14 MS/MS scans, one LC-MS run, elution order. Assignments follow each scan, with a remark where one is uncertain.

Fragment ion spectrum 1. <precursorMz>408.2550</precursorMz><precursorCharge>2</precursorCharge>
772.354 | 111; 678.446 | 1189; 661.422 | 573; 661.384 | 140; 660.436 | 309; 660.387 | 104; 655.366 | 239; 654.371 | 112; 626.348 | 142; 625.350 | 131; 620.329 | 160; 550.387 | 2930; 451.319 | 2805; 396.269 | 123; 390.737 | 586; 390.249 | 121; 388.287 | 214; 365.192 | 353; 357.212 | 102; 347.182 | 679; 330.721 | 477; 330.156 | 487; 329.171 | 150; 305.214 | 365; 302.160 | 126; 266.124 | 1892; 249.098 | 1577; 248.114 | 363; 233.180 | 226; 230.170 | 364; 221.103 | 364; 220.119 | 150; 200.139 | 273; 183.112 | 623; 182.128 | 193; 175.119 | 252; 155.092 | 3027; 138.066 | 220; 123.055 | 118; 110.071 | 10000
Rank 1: no reliable match

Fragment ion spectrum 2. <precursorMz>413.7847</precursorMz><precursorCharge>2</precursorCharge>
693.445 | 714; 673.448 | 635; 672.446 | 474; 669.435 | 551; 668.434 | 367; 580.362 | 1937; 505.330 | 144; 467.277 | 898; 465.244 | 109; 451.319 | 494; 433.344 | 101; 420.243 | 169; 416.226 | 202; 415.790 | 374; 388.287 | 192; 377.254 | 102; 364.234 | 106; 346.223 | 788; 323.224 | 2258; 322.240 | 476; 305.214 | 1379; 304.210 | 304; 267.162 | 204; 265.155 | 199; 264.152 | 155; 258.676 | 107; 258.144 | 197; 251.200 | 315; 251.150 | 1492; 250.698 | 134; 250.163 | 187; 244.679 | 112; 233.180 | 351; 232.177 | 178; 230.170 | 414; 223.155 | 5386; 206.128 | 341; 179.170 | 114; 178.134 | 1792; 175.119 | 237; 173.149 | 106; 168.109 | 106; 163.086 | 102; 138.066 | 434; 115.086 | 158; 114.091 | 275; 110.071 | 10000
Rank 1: none found

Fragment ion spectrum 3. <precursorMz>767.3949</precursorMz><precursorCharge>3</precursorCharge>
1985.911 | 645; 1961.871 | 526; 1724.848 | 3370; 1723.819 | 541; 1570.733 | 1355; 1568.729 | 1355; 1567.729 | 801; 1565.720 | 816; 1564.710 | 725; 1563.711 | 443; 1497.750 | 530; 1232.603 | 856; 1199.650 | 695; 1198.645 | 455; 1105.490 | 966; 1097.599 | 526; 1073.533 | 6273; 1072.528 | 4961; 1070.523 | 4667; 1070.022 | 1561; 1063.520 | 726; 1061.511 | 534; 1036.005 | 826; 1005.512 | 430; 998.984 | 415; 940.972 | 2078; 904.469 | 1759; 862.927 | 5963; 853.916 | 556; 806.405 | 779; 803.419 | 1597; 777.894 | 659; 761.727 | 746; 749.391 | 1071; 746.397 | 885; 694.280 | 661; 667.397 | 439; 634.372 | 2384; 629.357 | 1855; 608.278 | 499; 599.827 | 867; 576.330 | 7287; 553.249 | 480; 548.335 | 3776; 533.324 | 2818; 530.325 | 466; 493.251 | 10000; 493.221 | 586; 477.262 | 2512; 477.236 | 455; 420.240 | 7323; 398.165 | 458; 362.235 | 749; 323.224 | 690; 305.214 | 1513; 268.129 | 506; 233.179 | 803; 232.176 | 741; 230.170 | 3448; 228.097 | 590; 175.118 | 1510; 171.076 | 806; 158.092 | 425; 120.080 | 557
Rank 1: no peptide assigned

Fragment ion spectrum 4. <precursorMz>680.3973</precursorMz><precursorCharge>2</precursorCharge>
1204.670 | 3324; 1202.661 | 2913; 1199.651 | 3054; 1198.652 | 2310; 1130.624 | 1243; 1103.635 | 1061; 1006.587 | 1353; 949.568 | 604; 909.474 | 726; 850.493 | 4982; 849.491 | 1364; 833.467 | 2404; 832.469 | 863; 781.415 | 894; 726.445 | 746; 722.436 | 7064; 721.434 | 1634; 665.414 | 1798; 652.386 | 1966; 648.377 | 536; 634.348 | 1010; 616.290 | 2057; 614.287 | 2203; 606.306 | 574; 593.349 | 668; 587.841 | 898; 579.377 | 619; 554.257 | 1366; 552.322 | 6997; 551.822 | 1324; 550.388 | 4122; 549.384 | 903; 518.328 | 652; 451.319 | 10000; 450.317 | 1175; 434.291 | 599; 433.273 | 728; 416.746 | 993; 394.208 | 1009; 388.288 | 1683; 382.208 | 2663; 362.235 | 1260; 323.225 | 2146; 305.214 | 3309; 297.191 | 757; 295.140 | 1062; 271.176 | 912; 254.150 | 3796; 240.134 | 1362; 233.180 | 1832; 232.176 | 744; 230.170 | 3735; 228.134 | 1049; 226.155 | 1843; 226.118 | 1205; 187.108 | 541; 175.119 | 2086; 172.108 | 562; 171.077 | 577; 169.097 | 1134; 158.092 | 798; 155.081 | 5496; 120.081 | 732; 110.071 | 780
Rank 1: [TMTpro]-GAGGSFQK[TMTpro]
Est. probability: 70%
Annotation: 120.081: Imm-F, 305.214: tag ion, 362.235: b(1), 433.273: b(2), 434.291: y(1)-17, 451.319: y(1), 579.377: y(2), 634.348: b(5), 726.445: y(3), 781.415: b(6), 909.474: b(7)

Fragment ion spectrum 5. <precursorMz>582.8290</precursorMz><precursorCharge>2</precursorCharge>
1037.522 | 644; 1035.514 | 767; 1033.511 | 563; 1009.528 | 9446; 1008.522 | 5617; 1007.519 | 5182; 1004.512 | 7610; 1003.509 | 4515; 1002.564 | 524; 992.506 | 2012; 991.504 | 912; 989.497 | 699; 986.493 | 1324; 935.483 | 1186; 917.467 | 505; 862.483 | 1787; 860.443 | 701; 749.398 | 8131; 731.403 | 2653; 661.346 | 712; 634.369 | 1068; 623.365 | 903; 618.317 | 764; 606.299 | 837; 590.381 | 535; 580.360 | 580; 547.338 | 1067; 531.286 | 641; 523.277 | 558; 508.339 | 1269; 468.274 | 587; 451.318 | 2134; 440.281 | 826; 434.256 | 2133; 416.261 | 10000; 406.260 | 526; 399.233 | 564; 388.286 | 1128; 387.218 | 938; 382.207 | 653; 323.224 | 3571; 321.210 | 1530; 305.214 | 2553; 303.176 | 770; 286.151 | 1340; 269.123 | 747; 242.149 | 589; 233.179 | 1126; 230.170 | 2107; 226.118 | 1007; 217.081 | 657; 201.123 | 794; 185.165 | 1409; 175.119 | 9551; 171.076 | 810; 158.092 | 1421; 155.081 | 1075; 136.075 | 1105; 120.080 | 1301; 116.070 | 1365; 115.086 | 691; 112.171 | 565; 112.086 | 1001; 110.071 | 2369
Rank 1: [TMTpro]-ELSDLQR
Est. probability: 45%
Next best: [TMTpro]-EISDIQR 45%
The sequence fits with Ile and with Leu.
Annotation for the leading candidate: 112.086: Imm-R-17, 158.092: y(1)-17, 175.119: y(1), 286.151: y(2)-17, 303.176: y(2), 305.214: tag ion, 399.233: y(3)-17, 406.260: a(1), 416.261: y(3), 434.256: b(1), 531.286: y(4), 547.338: b(2), 618.317: y(5), 634.369: b(3), 731.403: y(6), 749.398: b(4), 862.483: b(5)

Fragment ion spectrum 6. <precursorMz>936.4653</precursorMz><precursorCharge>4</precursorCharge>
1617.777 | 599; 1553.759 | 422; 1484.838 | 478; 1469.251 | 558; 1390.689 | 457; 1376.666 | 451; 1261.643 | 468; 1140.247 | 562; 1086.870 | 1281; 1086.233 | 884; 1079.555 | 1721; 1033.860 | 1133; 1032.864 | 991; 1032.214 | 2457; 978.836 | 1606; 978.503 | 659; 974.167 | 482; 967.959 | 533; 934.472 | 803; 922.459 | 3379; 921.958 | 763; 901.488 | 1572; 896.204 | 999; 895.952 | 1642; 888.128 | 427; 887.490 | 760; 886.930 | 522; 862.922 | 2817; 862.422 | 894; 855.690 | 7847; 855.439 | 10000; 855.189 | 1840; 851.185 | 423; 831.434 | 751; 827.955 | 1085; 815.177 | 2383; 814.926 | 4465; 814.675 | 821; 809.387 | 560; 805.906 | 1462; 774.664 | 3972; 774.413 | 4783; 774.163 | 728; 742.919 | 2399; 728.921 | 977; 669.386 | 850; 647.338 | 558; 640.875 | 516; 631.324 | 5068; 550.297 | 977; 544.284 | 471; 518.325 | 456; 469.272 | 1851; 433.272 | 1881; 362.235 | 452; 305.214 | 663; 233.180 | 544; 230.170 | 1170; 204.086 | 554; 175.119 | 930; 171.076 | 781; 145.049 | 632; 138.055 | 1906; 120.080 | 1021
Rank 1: not identified

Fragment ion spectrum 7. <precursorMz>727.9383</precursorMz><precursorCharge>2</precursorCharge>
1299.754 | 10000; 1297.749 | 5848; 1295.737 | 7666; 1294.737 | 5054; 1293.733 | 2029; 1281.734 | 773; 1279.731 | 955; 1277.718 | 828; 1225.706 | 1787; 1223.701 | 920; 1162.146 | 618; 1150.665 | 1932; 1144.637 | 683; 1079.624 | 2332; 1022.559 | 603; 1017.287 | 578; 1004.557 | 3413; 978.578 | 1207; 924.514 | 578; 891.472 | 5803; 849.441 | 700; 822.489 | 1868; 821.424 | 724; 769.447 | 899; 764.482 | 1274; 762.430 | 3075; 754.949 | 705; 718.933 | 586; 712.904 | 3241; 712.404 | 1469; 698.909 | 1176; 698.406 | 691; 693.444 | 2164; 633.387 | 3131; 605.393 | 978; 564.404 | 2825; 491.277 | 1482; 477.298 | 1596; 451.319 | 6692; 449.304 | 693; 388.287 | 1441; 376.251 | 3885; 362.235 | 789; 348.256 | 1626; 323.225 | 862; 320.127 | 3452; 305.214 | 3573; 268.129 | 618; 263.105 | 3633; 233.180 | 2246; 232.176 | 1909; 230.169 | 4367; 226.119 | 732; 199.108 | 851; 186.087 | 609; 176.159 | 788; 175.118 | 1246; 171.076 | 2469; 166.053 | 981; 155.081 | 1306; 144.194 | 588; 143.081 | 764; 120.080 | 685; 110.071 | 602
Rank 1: [TMTpro]-AAVSEELK[TMTpro]
Est. probability: 65%
Annotation: 305.214: tag ion, 348.256: a(1), 376.251: b(1), 451.319: y(1), 564.404: y(2), 605.393: a(4), 633.387: b(4), 693.444: y(3), 718.933: p-18^2+, 762.430: b(5), 822.489: y(4), 891.472: b(6), 1004.557: b(7), 1079.624: y(7)

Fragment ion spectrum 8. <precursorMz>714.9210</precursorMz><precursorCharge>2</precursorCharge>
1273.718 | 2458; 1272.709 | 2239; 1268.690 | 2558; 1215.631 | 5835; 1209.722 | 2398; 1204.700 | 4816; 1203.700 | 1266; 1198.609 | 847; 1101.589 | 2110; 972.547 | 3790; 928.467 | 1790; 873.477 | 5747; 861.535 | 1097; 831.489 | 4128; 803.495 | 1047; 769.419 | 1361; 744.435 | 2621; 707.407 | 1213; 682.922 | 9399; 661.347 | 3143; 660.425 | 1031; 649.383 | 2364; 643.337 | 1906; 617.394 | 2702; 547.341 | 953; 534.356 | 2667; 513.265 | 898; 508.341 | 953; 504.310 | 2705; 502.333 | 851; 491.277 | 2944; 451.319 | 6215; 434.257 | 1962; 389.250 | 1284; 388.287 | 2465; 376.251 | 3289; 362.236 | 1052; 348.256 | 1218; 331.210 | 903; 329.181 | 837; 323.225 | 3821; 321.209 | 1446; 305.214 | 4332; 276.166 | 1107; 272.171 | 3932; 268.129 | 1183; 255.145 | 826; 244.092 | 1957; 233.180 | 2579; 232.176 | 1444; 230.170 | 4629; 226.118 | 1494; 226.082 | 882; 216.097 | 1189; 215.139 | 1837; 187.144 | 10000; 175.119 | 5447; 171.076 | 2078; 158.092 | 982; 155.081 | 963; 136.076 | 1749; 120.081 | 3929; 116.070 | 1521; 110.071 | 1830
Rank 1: unassigned

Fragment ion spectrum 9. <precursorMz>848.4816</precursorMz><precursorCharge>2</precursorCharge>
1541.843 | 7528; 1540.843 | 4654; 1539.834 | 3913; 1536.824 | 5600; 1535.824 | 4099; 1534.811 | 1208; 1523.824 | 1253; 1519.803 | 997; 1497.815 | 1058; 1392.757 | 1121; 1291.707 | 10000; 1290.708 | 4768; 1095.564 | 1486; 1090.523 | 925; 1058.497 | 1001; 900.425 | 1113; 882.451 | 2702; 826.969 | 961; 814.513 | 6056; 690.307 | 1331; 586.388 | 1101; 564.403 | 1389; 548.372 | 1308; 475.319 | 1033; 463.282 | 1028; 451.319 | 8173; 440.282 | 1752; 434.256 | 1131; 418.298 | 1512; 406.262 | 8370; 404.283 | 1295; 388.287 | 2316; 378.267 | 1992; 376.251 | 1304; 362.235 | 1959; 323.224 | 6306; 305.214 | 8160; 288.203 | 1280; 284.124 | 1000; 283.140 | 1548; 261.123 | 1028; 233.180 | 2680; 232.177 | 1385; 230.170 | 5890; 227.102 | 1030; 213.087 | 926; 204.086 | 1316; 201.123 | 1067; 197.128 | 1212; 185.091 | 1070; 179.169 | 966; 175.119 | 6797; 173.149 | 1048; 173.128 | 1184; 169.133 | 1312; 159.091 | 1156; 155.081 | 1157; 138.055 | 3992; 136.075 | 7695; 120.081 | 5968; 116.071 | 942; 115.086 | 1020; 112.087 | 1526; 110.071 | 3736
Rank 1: [TMTpro]-TPYTDVNIVTIR
Est. probability: 75%
Annotation: 112.087: Imm-R-17, 136.075: Imm-Y, 175.119: y(1), 288.203: y(2), 305.214: tag ion, 378.267: a(1), 406.262: b(1), 475.319: a(2), 690.307: PYTDVN internal, 814.513: y(7), 882.451: b(5), 1095.564: b(7), 1290.708: y(11)

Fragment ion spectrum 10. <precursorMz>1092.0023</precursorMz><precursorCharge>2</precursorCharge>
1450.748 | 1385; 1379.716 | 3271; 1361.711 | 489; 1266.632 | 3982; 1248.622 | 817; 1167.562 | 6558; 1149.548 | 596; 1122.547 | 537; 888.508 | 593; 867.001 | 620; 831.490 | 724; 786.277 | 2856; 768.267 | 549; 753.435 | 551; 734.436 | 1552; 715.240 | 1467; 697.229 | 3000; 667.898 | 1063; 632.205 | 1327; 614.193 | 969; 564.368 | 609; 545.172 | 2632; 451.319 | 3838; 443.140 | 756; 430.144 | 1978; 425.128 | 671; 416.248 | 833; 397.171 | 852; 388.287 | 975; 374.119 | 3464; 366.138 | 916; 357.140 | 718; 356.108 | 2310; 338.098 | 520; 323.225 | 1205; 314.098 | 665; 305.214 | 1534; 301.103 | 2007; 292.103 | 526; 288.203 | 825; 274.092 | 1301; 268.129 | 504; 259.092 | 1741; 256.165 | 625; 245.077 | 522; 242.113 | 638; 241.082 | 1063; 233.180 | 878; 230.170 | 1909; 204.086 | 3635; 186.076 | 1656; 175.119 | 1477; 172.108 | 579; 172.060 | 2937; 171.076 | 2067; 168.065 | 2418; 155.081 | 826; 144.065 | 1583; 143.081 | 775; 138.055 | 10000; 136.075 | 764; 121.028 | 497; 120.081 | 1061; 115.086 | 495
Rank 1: no confident match

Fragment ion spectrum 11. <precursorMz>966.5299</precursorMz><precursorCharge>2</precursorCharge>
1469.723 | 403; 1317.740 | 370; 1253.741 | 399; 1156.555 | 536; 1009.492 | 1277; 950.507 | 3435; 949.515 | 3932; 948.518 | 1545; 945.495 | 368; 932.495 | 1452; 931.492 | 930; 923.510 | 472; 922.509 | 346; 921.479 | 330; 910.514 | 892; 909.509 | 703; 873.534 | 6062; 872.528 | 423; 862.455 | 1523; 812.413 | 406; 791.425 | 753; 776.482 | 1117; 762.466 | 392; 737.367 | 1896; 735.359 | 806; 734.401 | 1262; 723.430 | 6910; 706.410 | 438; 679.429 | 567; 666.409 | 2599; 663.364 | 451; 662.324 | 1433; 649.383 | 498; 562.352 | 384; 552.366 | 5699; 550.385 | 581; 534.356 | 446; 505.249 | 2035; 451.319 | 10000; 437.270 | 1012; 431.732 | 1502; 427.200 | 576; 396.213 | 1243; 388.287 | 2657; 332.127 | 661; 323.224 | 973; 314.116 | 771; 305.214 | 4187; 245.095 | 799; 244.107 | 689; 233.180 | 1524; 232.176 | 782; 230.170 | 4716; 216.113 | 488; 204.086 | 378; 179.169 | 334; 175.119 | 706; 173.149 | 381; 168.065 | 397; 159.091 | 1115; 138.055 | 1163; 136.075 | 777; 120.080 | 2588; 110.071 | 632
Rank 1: not identified
A peptide near this m/z would explain some peaks: [TMTpro]-GTEAAGAM[Oxidation]FLEAIPM[Oxidation]SIPPEVK[TMTpro] (3+), giving 451.319: y(1), 550.385: y(2), 663.364: b(4), 679.429: y(3), 734.401: b(5), 776.482: y(4), 791.425: b(6), 862.455: b(7), 873.534: y(5), 1009.492: b(8), 1156.555: b(9), 1317.740: y(9), 1469.723: b(12)

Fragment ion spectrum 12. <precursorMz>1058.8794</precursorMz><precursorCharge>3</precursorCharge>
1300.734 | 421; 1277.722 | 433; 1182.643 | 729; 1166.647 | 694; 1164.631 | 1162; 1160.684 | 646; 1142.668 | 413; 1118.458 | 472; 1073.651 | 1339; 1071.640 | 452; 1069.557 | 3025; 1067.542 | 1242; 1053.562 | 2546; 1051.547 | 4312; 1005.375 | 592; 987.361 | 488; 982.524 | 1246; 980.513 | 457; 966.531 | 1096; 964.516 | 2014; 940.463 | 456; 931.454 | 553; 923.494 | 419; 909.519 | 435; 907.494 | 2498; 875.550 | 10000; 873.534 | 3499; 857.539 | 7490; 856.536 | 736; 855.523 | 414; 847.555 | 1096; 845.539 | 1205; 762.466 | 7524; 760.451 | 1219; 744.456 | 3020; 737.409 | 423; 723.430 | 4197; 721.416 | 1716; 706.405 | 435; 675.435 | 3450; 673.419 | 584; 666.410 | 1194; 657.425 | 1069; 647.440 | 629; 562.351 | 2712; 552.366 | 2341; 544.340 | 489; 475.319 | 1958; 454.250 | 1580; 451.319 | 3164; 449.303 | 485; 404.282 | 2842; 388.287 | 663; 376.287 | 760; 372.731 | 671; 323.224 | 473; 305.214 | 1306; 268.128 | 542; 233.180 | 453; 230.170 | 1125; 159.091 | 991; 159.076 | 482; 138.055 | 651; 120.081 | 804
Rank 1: none found

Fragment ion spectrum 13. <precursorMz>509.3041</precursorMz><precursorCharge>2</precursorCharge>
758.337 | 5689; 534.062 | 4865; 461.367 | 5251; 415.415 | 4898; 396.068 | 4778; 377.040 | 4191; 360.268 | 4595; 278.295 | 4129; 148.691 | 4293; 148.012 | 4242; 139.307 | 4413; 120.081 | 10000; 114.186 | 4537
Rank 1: no confident match

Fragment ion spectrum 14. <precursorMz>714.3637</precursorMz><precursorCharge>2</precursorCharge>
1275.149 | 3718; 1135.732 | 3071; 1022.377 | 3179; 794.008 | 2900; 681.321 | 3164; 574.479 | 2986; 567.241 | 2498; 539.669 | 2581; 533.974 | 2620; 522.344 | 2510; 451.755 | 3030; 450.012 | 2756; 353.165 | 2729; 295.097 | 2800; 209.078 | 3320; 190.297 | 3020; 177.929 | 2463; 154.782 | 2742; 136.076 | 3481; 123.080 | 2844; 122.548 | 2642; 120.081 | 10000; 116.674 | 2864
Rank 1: no confident match

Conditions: Sampled organism(s): Homo sapiens. Proteolytic enzyme: trypsin. Instrument used: Orbitrap Exploris 480. Fragmentation used: HCD.